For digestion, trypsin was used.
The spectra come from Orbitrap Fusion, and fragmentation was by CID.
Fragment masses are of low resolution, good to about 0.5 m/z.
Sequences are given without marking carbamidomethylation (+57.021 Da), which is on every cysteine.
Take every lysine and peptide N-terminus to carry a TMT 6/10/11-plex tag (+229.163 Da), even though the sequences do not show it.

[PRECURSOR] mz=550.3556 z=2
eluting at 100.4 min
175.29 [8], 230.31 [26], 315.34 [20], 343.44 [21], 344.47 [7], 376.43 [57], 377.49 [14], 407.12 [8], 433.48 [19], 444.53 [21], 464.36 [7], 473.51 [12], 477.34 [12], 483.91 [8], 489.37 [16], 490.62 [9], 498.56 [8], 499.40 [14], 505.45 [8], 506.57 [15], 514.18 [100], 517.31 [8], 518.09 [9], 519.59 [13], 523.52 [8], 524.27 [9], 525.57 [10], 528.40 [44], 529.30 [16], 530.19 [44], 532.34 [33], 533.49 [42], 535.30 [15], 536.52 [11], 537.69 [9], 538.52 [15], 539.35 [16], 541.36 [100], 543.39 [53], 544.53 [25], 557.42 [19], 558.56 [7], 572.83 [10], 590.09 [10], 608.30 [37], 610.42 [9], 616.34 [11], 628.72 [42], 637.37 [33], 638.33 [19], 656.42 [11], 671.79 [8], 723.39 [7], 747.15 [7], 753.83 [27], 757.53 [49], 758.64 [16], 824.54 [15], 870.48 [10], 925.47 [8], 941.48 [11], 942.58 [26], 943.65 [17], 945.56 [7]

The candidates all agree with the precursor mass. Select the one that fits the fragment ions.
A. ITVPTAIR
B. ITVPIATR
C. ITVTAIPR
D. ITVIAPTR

B

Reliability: 0.99
Ion assignments:
- y1, 175.29
- y5, 557.42
- y6, 656.42
- y7, 757.53
- b1, 343.44
- b2, 444.53
- b3, 543.39
- b6, 824.54
- b3-H2O, 525.57
- a1, 315.34
- p-H2O^2, 541.36
- b3 isotope, 544.53
- y5 isotope, 558.56
- y7 isotope, 758.64